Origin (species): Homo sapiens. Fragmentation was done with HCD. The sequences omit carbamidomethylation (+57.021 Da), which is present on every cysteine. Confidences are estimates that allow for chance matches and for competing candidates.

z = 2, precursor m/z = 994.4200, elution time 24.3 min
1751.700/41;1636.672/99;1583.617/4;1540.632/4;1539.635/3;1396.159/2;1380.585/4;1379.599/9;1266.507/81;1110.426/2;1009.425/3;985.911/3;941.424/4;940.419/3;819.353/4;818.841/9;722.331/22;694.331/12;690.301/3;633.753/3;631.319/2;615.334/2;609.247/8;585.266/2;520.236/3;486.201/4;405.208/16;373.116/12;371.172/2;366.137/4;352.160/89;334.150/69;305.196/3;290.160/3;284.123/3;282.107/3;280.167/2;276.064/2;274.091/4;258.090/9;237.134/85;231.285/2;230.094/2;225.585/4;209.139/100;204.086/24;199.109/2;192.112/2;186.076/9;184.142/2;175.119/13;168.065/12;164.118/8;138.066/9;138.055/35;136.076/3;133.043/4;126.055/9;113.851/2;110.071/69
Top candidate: HVDPCLPCTVCEDTER (almost certain)
Modified residues: only the fixed ones
Molecular formula: C79H126N24O30S3
Precursor error: +1.0 ppm
Explained intensity: 82%
Bonds covered: 9 of 15
Protein match: Tumor necrosis factor receptor superfamily member 16 (NGFR, P08138)
Precursor neutral mass: 1986.825 Da
Order not fixed by the main ion series: H1-V2, P7-C8, T9-E12, T14-E15
Ion assignments: 175.119 [y1], 405.208 [y3], 520.236 [y4], 1009.425 [y8], 1266.507 [y10], 633.753 [y10^2+], 1379.599 [y11], 690.301 [y11^2+], 1539.635 [y12], 1636.672 [y13], 818.841 [y13^2+], 1751.700 [y14], 237.134 [b2], 352.160 [b3], 609.247 [b5], 722.331 [b6], 1583.617 [b13], 334.150 [b3-H2O], 209.139 [a2], 694.331 [a6], 985.911 [precursor-NH3^2+], 230.094 [internal-PC-CO], 258.090 [internal-PC], 371.172 [internal-PCL], 373.116 [internal-DPC], 486.201 [internal-DPCL], 110.071 [immonium H], 133.043 [immonium C(cam)], 1540.632 [y12 iso1]